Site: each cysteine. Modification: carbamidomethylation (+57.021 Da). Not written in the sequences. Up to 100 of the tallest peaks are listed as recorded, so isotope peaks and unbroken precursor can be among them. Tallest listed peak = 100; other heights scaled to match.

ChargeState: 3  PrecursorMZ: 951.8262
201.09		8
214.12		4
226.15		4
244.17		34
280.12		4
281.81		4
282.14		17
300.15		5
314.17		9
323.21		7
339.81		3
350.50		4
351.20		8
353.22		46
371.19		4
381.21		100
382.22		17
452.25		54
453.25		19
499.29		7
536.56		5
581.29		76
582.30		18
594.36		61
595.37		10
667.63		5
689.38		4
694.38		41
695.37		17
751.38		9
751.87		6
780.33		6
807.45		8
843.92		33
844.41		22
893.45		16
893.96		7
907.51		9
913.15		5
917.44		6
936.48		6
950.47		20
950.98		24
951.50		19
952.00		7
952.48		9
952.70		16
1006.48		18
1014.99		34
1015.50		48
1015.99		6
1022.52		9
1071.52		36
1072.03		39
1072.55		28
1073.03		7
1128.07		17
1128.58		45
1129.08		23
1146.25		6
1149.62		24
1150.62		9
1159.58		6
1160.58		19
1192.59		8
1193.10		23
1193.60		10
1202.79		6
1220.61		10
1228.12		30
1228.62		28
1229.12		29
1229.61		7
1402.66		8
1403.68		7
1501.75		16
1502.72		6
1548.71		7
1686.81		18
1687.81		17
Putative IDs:
  Q(deam)VAVAELLENVGQVNEHDGGAQPGPVPK, 80%
  QVAVAELLENVGQVNEHDGGAQPGPVPK as its M+1 isotope, 5%
Protein: Wolframin (WFS1, O76024)
Precursor neutral mass: 2852.457 Da
Fragment assignments for the first candidate: {"381.21": "b4-H2O", "581.29": "b6-H2O", "594.36": "y6", "452.25": "b5-H2O", "1015.50": "y20++ M+1", "694.38": "b7-H2O", "1072.03": "y21++ M+1", "1071.52": "y21++", "244.17": "y2", "1014.99": "y20++", "843.92": "y17++", "1228.12": "y24++", "1229.12": "y24++ M+2", "1228.62": "y24++ M+1", "1072.55": "y21++ M+2", "1149.62": "b11-H2O", "453.25": "b5-H2O M+1", "582.30": "b6-H2O M+1", "1686.81": "y17", "1006.48": "y20-NH3++", "282.14": "b3-H2O", "1687.81": "y17 M+1", "382.22": "b4-H2O M+1", "695.37": "b7-NH3", "1128.07": "y22++", "893.45": "y18++", "1501.75": "y15", "595.37": "y6 M+1", "1150.62": "b11-H2O M+1", "1022.52": "y11", "907.51": "y10", "314.17": "internal AEL", "751.38": "y15++", "807.45": "b8-H2O", "1192.59": "y23++", "351.20": "internal PGPV", "201.09": "internal AE", "1402.66": "y14", "893.96": "y18++ M+1", "1015.99": "y20++ M+2", "1159.58": "y12", "300.15": "b3", "371.19": "internal AVAE", "226.15": "y2-H2O", "214.12": "internal NV"}

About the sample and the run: The sample was prepared from Homo sapiens. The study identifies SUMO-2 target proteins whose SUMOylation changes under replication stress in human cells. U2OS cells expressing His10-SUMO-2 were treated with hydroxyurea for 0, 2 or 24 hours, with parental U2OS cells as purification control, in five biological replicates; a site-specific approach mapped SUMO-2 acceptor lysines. Peptides were generated by digestion with trypsin. The spectra were recorded with HCD fragmentation.